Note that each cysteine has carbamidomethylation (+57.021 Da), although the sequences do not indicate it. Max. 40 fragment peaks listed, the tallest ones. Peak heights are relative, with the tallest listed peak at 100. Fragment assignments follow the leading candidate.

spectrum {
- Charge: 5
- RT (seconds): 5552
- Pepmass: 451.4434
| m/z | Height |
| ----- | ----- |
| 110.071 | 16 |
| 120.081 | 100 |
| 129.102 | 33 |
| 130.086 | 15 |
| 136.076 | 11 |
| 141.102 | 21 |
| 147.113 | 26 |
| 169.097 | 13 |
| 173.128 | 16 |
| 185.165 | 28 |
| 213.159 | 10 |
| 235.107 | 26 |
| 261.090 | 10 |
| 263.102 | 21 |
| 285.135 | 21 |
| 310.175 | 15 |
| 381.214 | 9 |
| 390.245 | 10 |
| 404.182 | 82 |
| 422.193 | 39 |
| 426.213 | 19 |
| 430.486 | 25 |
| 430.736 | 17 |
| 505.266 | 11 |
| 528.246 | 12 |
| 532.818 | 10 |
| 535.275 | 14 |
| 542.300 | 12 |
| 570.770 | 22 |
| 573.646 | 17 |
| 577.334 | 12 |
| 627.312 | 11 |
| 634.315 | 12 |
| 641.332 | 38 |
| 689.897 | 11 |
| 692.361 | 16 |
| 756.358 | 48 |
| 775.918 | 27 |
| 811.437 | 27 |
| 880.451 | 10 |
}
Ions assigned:
147.11,y1 +K
310.18,y2 +Y
532.82,y8++
689.90,y11++ +SNI
775.92,y13++ +GD
811.44,y14++ +A
573.65,y15+++ +P
285.14,b2 +HF
422.19,b3 +H
535.28,b4 +I
129.10,y1-H2O
130.09,y1-NH3
404.18,b3-H2O
141.10,int. PA-CO
169.10,int. PA
110.07,H immonium
120.08,F immonium
136.08,Y immonium
Match: HFHIPAGDSNIYRKPPIYK 0.99
Monoisotopic mass: 2252.1855 Da
Mass error: -2.1 ppm
Share of listed intensity explained: 56%
Backbone bonds with an ion: 9 of 18
From protein: Actin-binding LIM protein 3 (ABLIM3, O94929)
Location: 430-448
Measured neutral mass: 2252.181 Da

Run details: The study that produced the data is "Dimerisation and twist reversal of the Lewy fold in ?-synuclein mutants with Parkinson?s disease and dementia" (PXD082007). Species sampled: Homo sapiens. Recorded for this sample: material: brain; extract: sarkosyl-insoluble fraction; clinical group: Parkinson's disease; method: label-free LC-MS/MS, Q Exactive Plus. Peptides were generated by digestion with trypsin. Fragmentation technique: HCD.